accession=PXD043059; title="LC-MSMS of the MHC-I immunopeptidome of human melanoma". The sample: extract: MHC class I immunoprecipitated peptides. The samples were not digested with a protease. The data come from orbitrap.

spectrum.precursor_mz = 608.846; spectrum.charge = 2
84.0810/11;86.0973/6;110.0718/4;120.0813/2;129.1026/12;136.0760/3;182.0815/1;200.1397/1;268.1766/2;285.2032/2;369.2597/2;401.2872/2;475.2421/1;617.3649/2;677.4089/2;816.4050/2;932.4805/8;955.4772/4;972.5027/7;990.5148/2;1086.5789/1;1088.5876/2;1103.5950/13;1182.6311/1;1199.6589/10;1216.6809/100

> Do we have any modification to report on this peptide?
No, none to report.

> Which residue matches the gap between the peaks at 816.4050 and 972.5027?
Observed 156.0977, residue mass 156.1011, matched to arginine (R).

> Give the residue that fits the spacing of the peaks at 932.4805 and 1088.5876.
Gap: 156.1071 | Match: arginine (R) | Residue mass: 156.1011

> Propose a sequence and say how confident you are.
- KRWESERIL, almost certain

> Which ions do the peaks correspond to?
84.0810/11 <imm K-NH3>;86.0973/6 <imm L/I>;110.0718/4 <?>;120.0813/2 <?>;129.1026/12 <?>;136.0760/3 <?>;182.0815/1 <?>;200.1397/1 <?>;268.1766/2 <b2-NH3+>;285.2032/2 <b2+>;369.2597/2 <?>;401.2872/2 <y3+>;475.2421/1 <?>;617.3649/2 <y5+>;677.4089/2 <?>;816.4050/2 <b6+>;932.4805/8 <y7+>;955.4772/4 <b7-NH3+>;972.5027/7 <b7+>;990.5148/2 <?>;1086.5789/1 <?>;1088.5876/2 <y8+>;1103.5950/13 <?>;1182.6311/1 <?>;1199.6589/10 <?>;1216.6809/100 <precursor+>

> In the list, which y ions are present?
y3, y5, y7 and y8.

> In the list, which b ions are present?
b2, b6 and b7.

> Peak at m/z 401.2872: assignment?
The peak at m/z 401.2872 belongs to y3+, i.e. the last 3 residues (RIL), charge 1+.

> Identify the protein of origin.
AP-3 complex subunit mu-2 (AP3M2, P53677), residues 240 to 248.